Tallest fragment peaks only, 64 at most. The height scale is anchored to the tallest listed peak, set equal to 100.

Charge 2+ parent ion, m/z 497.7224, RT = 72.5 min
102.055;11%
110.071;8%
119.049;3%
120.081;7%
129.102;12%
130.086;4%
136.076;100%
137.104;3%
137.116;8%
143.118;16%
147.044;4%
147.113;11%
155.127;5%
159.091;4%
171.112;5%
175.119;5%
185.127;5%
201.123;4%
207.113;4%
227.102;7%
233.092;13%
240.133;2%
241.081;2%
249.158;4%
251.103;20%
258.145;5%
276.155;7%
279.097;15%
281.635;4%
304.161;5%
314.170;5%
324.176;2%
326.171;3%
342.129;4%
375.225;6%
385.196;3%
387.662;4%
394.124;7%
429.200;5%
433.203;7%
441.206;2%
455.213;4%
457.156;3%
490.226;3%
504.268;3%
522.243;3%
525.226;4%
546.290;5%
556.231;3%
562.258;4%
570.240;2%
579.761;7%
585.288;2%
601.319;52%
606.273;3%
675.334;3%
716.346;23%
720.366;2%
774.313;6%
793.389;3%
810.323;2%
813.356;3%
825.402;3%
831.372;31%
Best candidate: YDDPEVQ(deam)K
Conf.: firm
Other candidates: none close
Formula: C43H63N9O18
Precursor mass error: +1.1 ppm
Matched intensity: 63%
Bond coverage: 7 of 7
Source protein: Stress-70 protein, mitochondrial (HSPA9, P38646)
Position in protein: 128-135
Stretches of unproven order: none
Peak annotations:
102.055  immonium E
129.102  y1-H2O
130.086  y1-NH3
136.076  immonium Y
147.113  y1
227.102  int PE
251.103  a2
258.145  y2-H2O
276.155  y2
279.097  b2
326.171  int PEV
342.129  int DPE
375.225  y3
394.124  b3
455.213  int PEVQ(deam)
457.156  int DDPE
504.268  y4
601.319  y5
716.346  y6
813.356  y7-H2O
831.372  y7

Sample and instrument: Organism of origin: Homo sapiens. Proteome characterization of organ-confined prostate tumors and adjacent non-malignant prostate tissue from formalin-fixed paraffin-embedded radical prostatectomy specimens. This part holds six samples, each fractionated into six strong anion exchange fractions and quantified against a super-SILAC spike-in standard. The proteins were cleaved with trypsin. Fragmentation type: HCD.